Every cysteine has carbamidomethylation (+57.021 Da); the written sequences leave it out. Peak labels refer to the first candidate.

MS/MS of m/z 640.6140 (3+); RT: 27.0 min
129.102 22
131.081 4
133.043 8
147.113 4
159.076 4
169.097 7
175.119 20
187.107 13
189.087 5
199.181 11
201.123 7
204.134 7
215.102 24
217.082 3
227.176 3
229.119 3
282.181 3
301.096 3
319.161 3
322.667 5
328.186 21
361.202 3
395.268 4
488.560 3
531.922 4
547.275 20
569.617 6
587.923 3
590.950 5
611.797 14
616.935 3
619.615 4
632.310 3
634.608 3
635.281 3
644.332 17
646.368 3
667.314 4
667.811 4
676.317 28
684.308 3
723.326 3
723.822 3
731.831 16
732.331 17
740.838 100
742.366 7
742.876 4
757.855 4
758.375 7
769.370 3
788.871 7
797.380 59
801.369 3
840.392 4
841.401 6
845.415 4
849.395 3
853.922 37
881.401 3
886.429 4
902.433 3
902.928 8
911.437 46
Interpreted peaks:
* 175.119 = y1 +R
* 361.202 = y2 +W
* 547.275 = y3 +W
* 644.332 = y4 +P
* 322.667 = y4^2
* 758.375 = y5 +N
* 757.855 = y11^2
* 801.369 = y12^2 +S
* 587.923 = y13^3 +C
* 616.935 = y14^3 +S
* 159.076 = b2 +AS
* 769.370 = y12-64^2
* 301.096 = b3-18
* 131.081 = a2
* 634.608 = p-18^3
* 133.043 = immonium C(cam)
Sequence: ASCSHTNKEM(ox)NPWWR (probable, 90%)
Mods: oxidation on M10
Elemental formula: C81H118N26O25S2
Calculated mass: 1918.8203 Da
Error: -0.1 ppm
Intensity explained: 17%
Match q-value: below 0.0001
Protein's organism: Dicentrarchus labrax
Observed mass: 1918.820 Da

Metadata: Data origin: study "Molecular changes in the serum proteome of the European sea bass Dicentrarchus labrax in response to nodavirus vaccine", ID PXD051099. Organism of origin: Dicentrarchus labrax. Sample conditions: material: blood serum. Cleaved with trypsin. Data acquired on Orbitrap Exploris 480.